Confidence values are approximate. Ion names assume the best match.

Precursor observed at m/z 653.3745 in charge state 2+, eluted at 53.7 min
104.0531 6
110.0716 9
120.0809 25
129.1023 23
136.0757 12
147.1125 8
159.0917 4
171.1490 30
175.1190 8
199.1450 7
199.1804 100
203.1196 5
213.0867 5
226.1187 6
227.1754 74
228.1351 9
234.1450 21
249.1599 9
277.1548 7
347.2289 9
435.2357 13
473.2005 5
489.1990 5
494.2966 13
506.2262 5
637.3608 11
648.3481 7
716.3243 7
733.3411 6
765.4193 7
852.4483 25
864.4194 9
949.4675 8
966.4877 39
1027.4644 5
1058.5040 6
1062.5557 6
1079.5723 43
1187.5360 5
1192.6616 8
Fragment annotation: 120.0809 [Imm-F]; 129.1023 [y1-H2O]; 147.1125 [y1]; 199.1804 [a2]; 227.1754 [b2]; 228.1351 [int(LN)]; 234.1450 [y2]; 347.2289 [y3]; 473.2005 [int(NSQE[Methyl])]; 494.2966 [y4]; 506.2262 [int(SQE[Methyl]F)]; 637.3608 [y5]; 765.4193 [y6]; 852.4483 [y7]; 949.4675 [y8-NH3]; 966.4877 [y8]; 1062.5557 [y9-NH3]; 1079.5723 [y9]; 1192.6616 [y10]
Putative peptide: ILLNSQE[Methyl]FISK (confidence 90%)
Formula: C60H100N14O18 | Precursor mass error: +0.3 ppm | Intensity explained: 72% | Bond coverage: 10 of 10 | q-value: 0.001 | Order not fixed by the main ion series: none

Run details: The origin of the sample is Maribacter sp. MAR_2009_72. Experimental condition: strain: MAR_2009_72 (DSM 29384); material: cells; medium: HaHa_100V with 0.3 g/L casamino acids; treatment: galactose; dose: 2 g/L; time: harvest at OD600 0.25. Proteolytic enzyme: trypsin. Mass spectrometer Q Exactive HF, fragmentation HCD.